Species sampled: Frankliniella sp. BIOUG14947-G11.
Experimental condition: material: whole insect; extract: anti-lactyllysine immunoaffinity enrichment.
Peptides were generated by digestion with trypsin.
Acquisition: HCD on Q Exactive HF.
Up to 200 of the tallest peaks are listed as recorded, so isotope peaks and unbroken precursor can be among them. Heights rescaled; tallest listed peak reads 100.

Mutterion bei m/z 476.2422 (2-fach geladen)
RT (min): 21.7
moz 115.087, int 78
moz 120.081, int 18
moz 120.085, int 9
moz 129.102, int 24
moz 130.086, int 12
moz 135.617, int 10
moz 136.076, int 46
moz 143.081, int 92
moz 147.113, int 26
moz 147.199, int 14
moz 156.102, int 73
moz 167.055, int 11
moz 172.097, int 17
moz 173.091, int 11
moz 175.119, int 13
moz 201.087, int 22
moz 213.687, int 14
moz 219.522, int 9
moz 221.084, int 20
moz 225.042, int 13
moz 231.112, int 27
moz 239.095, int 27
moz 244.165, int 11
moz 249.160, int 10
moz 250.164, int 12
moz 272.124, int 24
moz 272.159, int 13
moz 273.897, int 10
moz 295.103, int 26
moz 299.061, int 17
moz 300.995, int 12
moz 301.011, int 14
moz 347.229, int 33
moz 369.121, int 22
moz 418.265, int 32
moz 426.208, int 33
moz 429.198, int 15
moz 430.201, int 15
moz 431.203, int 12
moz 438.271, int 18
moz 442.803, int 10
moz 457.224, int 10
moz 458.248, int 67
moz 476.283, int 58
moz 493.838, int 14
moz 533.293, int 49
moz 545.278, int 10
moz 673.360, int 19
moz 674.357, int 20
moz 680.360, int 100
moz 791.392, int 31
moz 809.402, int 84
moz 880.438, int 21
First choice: AAEFDAK[Lactyl]K
Probability: 90%
PTMs: lactylation on K7
Theoretical neutral mass: 950.4709 Da
Share of listed intensity explained: 48%
Backbone bonds with an ion: 7 of 7
Observed mass: 950.470 Da
Order not shown by the fragments: none
Fragment assignments:
  115.09 a(2)
  120.08 F immonium
  129.10 y(1)-H2O
  130.09 y(1)-NH3
  143.08 b(2)
  147.11 y(1)
  173.09 int AE-CO
  201.09 int AE
  244.17 int AK[Lactyl]-CO
  272.12 b(3)
  272.16 int AK[Lactyl]
  347.23 y(2)
  418.27 y(3)
  533.29 y(4)
  680.36 y(5)
  791.39 y(6)-H2O
  809.40 y(6)
  880.44 y(7)